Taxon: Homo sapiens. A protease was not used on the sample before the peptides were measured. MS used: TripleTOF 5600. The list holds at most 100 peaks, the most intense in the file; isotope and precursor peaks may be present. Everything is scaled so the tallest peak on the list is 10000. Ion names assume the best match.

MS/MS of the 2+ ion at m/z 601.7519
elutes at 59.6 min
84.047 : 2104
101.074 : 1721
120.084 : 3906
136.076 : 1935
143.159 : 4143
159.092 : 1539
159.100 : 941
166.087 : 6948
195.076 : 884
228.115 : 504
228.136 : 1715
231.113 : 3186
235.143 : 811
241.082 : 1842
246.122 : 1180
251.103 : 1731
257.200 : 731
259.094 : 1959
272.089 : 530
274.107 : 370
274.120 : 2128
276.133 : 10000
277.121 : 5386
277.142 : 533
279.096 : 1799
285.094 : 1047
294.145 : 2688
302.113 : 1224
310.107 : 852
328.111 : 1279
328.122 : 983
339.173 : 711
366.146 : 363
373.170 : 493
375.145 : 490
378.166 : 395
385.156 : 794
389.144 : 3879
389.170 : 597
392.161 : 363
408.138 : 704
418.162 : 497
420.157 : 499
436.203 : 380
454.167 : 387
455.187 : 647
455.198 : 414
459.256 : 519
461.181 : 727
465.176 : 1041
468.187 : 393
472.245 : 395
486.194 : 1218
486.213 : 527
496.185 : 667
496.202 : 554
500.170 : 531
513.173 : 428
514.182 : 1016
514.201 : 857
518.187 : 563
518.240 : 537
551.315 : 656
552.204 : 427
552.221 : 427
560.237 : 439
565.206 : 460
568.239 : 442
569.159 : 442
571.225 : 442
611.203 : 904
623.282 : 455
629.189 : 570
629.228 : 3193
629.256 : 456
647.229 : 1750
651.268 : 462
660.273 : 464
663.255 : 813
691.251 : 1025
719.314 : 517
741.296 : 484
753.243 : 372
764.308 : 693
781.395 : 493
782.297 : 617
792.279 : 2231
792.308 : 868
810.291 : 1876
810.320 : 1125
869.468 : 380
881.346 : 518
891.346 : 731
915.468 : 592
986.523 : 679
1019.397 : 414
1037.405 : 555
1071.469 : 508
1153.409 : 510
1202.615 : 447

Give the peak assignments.
y1 +F at 166.087, y2 +Q at 294.145, b2 +EE at 259.094, b5 +SWD at 647.229, b6 +Y at 810.291, b8 +VQ at 1037.405, y2-H2O at 276.133, y2-NH3 at 277.121, b2-H2O at 241.082, b3-H2O at 328.111, b4-H2O at 514.201, b5-H2O at 629.228, b6-H2O at 792.279, b7-H2O at 891.346, b8-H2O at 1019.397, a6 at 782.297, DYV internal at 378.166, SWD internal at 389.144, WDY internal at 465.176, ESWD internal at 518.187, SWDY internal at 552.204, immonium Y at 136.076, immonium W at 159.092

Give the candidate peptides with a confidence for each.
EESWDYVQF
How sure: very likely